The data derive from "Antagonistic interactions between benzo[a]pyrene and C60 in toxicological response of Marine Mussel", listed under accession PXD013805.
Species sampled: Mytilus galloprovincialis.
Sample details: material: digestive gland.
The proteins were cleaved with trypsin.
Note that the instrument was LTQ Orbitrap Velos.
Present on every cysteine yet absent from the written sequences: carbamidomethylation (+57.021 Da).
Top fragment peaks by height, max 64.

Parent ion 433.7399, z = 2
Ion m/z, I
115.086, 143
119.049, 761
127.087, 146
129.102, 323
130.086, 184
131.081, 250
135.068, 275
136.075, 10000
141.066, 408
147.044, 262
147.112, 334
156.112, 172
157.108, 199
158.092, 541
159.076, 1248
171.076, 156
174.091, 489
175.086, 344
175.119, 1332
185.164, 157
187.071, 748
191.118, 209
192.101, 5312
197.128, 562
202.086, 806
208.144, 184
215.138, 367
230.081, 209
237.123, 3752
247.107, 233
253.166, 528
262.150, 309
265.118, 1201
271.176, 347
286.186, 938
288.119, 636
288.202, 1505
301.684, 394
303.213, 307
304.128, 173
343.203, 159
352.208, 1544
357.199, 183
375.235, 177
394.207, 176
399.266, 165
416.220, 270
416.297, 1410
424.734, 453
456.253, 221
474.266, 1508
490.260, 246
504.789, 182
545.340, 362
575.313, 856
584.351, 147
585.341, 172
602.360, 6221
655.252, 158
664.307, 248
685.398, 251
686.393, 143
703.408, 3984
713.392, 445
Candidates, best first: {"YTGEIRK": "99%"}
Modifications: none
Bonds covered: 6 of 6
Neutral mass: 865.465 Da
Peak annotations: y(1) +K at 147.11; y(2) +R at 303.21; y(3) +I at 416.30; y(4) +E at 545.34; y(5) +G at 602.36; y(5)(2+) at 301.68; y(6) +T at 703.41; y(6)(2+) at 352.21; b(2) +YT at 265.12; y(1)-H2O at 129.10; y(1)-NH3 at 130.09; y(2)-NH3 at 286.19; y(3)-NH3 at 399.27; y(5)-H2O at 584.35; y(6)-H2O at 685.40; y(6)-H2O(2+) at 343.20; b(2)-H2O at 247.11; b(3)-H2O at 304.13; a(2) at 237.12; precursor-H2O(2+) at 424.73; TG-CO internal at 131.08; TG-H2O internal at 141.07; TG internal at 159.08; GE internal at 187.07; TGE internal at 288.12; GEIR internal at 456.25; imm(Y) at 136.08